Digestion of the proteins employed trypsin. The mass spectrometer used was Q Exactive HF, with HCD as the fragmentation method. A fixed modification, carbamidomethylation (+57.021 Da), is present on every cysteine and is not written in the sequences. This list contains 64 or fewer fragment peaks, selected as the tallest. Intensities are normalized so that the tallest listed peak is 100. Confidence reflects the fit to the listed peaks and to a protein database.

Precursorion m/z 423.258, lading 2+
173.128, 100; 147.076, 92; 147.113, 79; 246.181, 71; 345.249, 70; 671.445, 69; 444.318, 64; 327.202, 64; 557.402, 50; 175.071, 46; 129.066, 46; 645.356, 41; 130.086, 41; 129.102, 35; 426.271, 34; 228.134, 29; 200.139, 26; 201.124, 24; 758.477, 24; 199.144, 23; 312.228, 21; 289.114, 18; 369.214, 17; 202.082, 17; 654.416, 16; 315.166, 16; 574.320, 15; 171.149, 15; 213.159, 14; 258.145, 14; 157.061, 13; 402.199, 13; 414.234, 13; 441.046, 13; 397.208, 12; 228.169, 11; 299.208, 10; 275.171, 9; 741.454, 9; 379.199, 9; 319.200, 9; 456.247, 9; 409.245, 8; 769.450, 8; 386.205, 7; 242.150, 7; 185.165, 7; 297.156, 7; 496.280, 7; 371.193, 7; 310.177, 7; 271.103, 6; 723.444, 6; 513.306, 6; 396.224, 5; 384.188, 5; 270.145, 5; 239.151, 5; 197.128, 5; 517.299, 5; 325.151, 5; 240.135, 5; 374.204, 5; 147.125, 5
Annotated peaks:
- 147.113: y1
- 246.181: y2
- 345.249: y3
- 444.318: y4
- 557.402: y5
- 130.086: y1-NH3
- 129.102: y1-H2O
- 758.477: y7
- 312.228: int(LVV)
- 289.114: b3
- 202.082: b2
- 315.166: int(NSL)
- 402.199: b4
- 414.234: int(NSLV)
- 228.169: y2-H2O
- 741.454: y7-NH3
- 297.156: int(NSL-H2O)
- 271.103: b3-H2O
- 384.188: b4-H2O
- 374.204: a4
Possible identities: {"SNSLVVVK": "99%"}
Mods: none; Elemental formula: C37H68N10O12; Share of listed intensity explained: 40%; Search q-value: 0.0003; Neutral mass: 844.501 Da; Order not shown by the fragments: none